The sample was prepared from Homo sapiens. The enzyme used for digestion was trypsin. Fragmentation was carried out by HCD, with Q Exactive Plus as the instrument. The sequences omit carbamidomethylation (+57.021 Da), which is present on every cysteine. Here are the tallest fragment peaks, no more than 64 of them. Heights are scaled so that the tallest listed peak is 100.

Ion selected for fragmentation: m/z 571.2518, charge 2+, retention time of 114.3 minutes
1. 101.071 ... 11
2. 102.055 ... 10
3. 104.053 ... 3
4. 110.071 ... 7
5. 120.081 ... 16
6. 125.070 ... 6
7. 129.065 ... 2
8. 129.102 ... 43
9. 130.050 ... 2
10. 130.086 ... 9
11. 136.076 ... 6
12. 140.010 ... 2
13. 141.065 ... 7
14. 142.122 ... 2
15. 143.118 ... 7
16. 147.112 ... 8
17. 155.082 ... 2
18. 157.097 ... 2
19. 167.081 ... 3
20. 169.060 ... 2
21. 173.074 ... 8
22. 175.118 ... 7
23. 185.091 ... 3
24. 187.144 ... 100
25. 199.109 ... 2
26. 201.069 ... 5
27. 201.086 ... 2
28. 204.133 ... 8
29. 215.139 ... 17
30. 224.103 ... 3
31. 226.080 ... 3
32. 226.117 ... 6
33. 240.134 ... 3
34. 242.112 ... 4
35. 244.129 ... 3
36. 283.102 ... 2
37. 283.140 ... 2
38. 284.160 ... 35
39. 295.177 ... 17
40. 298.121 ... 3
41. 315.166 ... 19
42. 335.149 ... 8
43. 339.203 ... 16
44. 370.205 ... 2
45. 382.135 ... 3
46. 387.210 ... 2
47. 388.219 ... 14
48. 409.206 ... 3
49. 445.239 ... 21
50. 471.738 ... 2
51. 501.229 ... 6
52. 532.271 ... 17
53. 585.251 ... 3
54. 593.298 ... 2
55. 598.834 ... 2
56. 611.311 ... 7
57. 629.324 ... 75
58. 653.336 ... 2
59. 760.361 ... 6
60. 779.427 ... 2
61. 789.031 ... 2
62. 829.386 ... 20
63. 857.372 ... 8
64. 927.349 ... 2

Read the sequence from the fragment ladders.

At charge 2+, a precursor m/z of 571.2518 gives a neutral mass of 1140.489 Da.

We read the y series from the C-terminus, starting from water plus a proton (19.018):
y1 147.112: +128.094 = K
y2 204.133: +57.021 = G
y4 388.219: +184.086 = perhaps P + S (order unknown)
y5 445.239: +57.020 = G
y6 532.271: +87.032 = S
y7 629.324: +97.053 = P
y8 760.361: +131.037 = M
y9 927.349: +166.988 = S(+79.97)
MH+ - last y ion: 214.15 = perhaps L/I + T (order unknown)

b series, read from the N-terminus, beginning at a proton (1.007):
b2 215.139: +214.132 = perhaps L/I + T (order unknown)
b3 382.135: +166.996 = S(+79.97)

Reading, N- to C-terminus: <214.132>S(ph)MPSG<184.086>GK (unresolved stretches are given as masses).

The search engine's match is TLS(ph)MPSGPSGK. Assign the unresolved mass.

214.132 = TL (calculated 214.132)
184.086 = PS (calculated 184.085)
Its calculated mass is 1140.489 Da, and the precursor gives 1140.489.

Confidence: firm
Assignments: 104.053 M immonium, 129.102 y1-H2O, 130.086 y1-NH3, 147.112 y1, 155.082 internal GP, 157.097 internal PS-CO, 167.081 internal PS-H2O, 185.091 internal PS, 187.144 a2, 204.133 y2, 215.139 b2, 224.103 internal PSG-H2O, 242.112 internal PSG, 284.160 b3-H3PO4, 315.166 y7++, 370.205 y4-H2O, 382.135 b3, 388.219 y4, 445.239 y5, 471.738 y10-H3PO4++, 532.271 y6, 611.311 y7-H2O, 629.324 y7, 760.361 y8, 829.386 y9-H3PO4, 927.349 y9